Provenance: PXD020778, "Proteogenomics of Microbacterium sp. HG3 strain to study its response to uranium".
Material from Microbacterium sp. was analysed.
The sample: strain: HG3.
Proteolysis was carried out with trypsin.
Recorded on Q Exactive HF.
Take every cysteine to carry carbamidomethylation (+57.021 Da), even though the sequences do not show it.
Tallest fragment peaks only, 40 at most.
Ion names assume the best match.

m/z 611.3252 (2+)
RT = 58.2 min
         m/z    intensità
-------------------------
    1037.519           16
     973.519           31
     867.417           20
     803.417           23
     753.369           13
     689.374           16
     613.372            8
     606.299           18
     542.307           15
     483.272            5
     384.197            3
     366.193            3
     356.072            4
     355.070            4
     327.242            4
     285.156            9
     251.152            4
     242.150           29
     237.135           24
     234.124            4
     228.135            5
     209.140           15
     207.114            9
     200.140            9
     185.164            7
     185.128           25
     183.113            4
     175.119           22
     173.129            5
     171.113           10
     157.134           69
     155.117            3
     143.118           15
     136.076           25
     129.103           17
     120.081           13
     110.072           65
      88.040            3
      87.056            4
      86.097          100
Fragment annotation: 86.097 -> immonium L/I, 157.134 -> a2, 973.519 -> y9-CH4SO, 242.150 -> b3, 185.128 -> b2, 803.417 -> y7-CH4SO, 175.119 -> y1, 867.417 -> y7, 606.299 -> y5, 689.374 -> y6-CH4SO, 1037.519 -> y9, 542.307 -> y5-CH4SO, 143.118 -> IG-CO internal, 753.369 -> y6, 120.081 -> immonium F, 171.113 -> IG internal, 285.156 -> GLN internal, 200.140 -> LN-CO internal, 228.135 -> LN internal, 87.056 -> immonium N
Possible peptides:
1. AIGLNFGQVM(+15.99)R (almost certain)
Chemical formula: C53H88N16O15S
Precursor mass error: +1.9 ppm
Intensity explained: 68%
Cleavages seen: 6 of 10
Measured neutral mass: 1220.636 Da
Stretches of unproven order: A1-I2, G7-M10